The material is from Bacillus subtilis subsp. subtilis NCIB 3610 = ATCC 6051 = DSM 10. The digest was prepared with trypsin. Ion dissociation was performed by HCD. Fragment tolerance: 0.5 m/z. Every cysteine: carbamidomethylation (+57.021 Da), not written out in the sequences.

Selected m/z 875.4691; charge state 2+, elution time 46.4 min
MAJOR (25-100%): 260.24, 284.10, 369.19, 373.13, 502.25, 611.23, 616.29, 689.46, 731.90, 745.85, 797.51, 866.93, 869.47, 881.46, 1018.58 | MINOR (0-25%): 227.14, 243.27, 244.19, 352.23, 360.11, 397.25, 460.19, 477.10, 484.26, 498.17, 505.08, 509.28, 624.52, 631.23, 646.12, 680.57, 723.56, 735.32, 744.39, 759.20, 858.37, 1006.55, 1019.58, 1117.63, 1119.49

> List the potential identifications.
GVSNFQVHHLEELLK
P(correct): 0.99

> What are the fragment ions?
260.24 y2; 373.13 y3; 502.25 y4; 631.23 y5; 744.39 y6; 881.46 y7; 1018.58 y8; 1117.63 y9; 797.51 y13++; 505.08 b5; 869.47 b8; 1006.55 b9; 1119.49 b10; 689.46 b12++; 745.85 b13++; 484.26 y4-H2O; 616.29 b6-NH3; 477.10 a5; 1019.58 y8 M+1

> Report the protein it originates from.
Glyoxal reductase (yvgN, O32210), residues 139 to 153.

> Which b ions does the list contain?
b5, b8, b9, b10, b12 and b13.